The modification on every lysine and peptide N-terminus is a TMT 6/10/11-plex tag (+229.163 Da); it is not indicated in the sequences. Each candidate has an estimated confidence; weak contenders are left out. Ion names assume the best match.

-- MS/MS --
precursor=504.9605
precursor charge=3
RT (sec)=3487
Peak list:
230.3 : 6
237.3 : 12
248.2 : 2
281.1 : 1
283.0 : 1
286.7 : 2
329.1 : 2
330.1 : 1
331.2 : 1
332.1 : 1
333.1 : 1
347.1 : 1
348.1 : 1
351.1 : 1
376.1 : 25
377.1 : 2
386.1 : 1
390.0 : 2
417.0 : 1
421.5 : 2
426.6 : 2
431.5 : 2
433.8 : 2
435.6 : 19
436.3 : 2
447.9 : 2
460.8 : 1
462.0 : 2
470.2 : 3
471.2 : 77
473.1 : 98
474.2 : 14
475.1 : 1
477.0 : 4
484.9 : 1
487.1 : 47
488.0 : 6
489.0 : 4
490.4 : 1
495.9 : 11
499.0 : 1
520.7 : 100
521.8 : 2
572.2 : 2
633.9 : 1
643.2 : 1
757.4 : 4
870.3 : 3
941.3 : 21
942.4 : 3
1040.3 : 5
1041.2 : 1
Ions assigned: y1 at 376.1, y2 at 473.1, y2^2 at 237.3, y3 at 572.2, y6^2 at 436.3, b5 at 757.4, b6 at 870.3, b6^2 at 435.6, b7 at 941.3, b7^2 at 471.2, b8 at 1040.3, b8^2 at 520.7, b6-H2O^2 at 426.6, y1 iso1 at 377.1, y2 iso1 at 474.2, b7 iso1 at 942.4, b8 iso1 at 1041.2
Potential peptides:
* GEEPDIAVPK 0.99
PTMs: only the fixed ones
Molecular formula: C62[13C]8H115N13[15N]2O21
Precursor error: -0.3 ppm
Intensity explained: 76%
Cleavages seen: 6 of 9
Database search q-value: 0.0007
Protein's organism: Homo sapiens
Residues whose order the peaks leave open: G1-P4

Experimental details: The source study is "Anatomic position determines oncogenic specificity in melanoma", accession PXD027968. The sample is from Homo sapiens. Cell lysis, anti-V5 immunoprecipitation on Protein G beads, on-bead trypsin/LysC digestion, TMT11-plex labelling, high-pH reversed-phase fractionation into 4 fractions; EASY-nLC 1200 with Orbitrap Fusion Lumos, MS3 SPS. The sample: strain: WM3918; material: melanoma cells; genotype: CRKL overexpression; extract: anti-V5 immunoprecipitation; multiplexed groups: V5-tagged CRKL bait (6 replicates) and untagged CRKL control (5 replicates). Protease used: trypsin. Data were collected with CID fragmentation on Orbitrap Fusion Lumos. Low-resolution MS/MS; allow 0.5 m/z on fragment masses.